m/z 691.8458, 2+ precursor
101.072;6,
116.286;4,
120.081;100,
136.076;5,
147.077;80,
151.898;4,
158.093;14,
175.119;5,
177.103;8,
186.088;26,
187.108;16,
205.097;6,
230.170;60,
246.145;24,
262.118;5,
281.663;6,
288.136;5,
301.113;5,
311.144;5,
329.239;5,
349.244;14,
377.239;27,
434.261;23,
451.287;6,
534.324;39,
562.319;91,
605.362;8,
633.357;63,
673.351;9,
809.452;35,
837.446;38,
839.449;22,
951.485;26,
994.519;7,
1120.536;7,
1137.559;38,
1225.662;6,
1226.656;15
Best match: [+229.1629]-FGQAGFNADVQ
Conf.: firm
Mass error: -4.2 ppm; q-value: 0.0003; From protein: Hemoglobin subunit beta-1 (ba1, Q90486); Residues: 119-129; Neutral mass: 1381.677 Da; Specificity: one end was not made by the enzyme; Residues whose order the peaks leave open: G5-F6, A8-D9
Peak annotations:
ion	m/z
y1	147.08
y2	246.15
b1	377.24
b2	434.26
b3	562.32
b4	633.36
b6	837.45
b7	951.49
b9	1137.56
b5-NH3	673.35
b9-NH3	1120.54
a1	349.24
a3	534.32
a4	605.36
a6	809.45
internal GQ-CO	158.09
internal GF-CO	177.10
internal GQ	186.09
internal GF	205.10
internal FN	262.12
internal NAD	301.11
Q immonium	101.07
F immonium	120.08
intact tag	230.17

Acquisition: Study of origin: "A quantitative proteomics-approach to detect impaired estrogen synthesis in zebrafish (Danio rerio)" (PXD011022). The biological material was derived from Danio rerio. Sample conditions: material: liver; time: 21 days exposure. Peptides were generated by digestion with trypsin. Instrument of acquisition: Q Exactive.